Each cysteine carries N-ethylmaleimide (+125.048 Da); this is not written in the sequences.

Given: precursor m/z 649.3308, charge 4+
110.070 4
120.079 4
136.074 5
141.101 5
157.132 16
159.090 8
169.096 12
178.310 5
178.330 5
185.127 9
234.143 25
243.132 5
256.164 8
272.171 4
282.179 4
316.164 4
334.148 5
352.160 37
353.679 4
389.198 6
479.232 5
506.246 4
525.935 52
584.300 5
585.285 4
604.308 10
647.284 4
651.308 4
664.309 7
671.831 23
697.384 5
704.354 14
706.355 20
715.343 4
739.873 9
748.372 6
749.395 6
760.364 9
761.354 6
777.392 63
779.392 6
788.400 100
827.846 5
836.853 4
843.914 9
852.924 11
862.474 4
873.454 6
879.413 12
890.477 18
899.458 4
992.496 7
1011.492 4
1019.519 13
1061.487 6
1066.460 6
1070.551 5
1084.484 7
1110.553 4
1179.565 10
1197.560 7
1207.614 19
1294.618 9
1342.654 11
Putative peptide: LPFAYNALEPAISSQIME[Dehydrated]LH[Oxidation]HSK
Estimated probability: 40%
Close rivals: LPFAYNALEPAISSQIME[Dehydrated]LHH[Oxidation]SK - 40%
The doubt is over which residue is modified.
Species: Rhodotorula toruloides
What each peak is, assuming the first: 788.400: y14^2, 777.392: b7, 525.935: y14^3, 234.143: y2, 706.355: b6, 890.477: b8, 157.132: AL-28 internal, 704.354: y12^2, 1019.519: b9, 879.413: y7, 169.096: PA internal, 852.924: y15^2, 185.127: AL internal, 760.364: b7-17, 739.873: y13^2, 1294.618: y11, 843.914: y15-18^2, 664.309: PFAYNA internal, 992.496: y8, 779.392: y14-18^2, 873.454: b8-17, 748.372: y6, 749.395: a7, 479.232: PFAY internal, 136.074: immonium Y, 584.300: PAISSQ internal, 141.101: PA-28 internal, 243.132: LE internal, 282.179: PAI internal, 506.246: y4-18, 120.079: immonium F, 316.164: PFA internal, 110.070: immonium H

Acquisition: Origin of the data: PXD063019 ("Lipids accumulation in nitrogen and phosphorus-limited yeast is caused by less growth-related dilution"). Species listed for the study: Yarrowia lipolytica and Rhodotorula toruloides. The sample: strain: IFO0880; material: cells; method: label-free data-dependent acquisition, Orbitrap Fusion Lumos. Protein digestion was performed with trypsin. Fragmentation | HCD.